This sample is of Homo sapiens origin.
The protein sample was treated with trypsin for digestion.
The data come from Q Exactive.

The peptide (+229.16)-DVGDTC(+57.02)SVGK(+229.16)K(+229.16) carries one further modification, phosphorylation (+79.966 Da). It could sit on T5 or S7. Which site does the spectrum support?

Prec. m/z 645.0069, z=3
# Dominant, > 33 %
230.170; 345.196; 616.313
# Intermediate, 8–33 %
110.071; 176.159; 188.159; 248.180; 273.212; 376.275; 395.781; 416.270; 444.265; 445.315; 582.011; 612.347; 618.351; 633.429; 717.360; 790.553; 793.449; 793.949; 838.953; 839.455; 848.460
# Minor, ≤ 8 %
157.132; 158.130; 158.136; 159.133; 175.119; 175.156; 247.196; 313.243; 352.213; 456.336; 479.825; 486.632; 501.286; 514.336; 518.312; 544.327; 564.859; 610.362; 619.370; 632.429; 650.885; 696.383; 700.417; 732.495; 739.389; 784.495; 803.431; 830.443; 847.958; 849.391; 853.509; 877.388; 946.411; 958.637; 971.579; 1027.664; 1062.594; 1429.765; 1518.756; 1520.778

With the modification at S7, the peptide reads (+229.16)-DVGDTC(+57.02)S(+79.97)VGK(+229.16)K(+229.16). Supporting ion data: b5 at 717.360 and b6 at 877.388. Fit: S7, not T5.

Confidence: confident, 99%
Peak annotations: 230.170 is whole tag, 616.313 is b4, 345.196 is b1, 376.275 is y1, 612.347 is prec-H3PO4(3+), 444.265 is b2, 416.270 is a2, 790.553 is y3, 395.781 is y3(2+), 445.315 is y4(2+), 717.360 is b5, 501.286 is b3, 946.411 is b7-H3PO4, 610.362 is y7-H3PO4(2+), 479.825 is y5-H3PO4(2+), 877.388 is b6, 958.637 is y5-H3PO4, 849.391 is a6, 696.383 is y9-H3PO4(2+)